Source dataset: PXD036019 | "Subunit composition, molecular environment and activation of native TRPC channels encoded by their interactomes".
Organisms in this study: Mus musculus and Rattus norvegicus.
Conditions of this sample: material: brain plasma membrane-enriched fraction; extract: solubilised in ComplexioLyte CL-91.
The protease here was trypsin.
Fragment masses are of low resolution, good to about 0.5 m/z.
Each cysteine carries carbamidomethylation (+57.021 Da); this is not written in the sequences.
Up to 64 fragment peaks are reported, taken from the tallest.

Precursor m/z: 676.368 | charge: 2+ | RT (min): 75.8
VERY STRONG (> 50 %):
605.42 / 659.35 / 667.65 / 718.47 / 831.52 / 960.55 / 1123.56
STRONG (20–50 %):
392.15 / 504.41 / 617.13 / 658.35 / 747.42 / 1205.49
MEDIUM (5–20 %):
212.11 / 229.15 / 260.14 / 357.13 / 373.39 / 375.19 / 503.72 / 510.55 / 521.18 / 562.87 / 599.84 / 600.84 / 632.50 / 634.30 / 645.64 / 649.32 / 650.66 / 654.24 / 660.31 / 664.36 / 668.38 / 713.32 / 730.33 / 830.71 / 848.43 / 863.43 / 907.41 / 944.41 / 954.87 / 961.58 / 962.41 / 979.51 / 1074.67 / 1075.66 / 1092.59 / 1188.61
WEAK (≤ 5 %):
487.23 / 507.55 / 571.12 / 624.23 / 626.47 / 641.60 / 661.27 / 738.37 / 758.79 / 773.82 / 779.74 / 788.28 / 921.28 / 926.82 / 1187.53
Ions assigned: 667.65 parent-H2O^2, 1123.56 y9, 960.55 y8, 605.42 y5, 831.52 y7, 718.47 y6, 392.15 b3, 504.41 y4, 1205.49 b10, 747.42 b6, 521.18 b4, 1092.59 b9, 634.30 b5, 730.33 b6-NH3, 229.15 b2, 373.39 y3, 848.43 b7, 1188.61 b10-NH3, 260.14 y2, 375.19 b3-NH3, 212.11 b2-NH3, 979.51 b8, 487.23 y4-NH3, 1187.53 b10-H2O
Top hit: NNYEILTMLLK 99%
Mods: none
Elemental formula: C61H102N14O18S
Calculated mass: 1350.7217 Da
Share of listed intensity explained: 70%
Cleavages seen: 9 of 10
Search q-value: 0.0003
Neutral mass: 1350.721 Da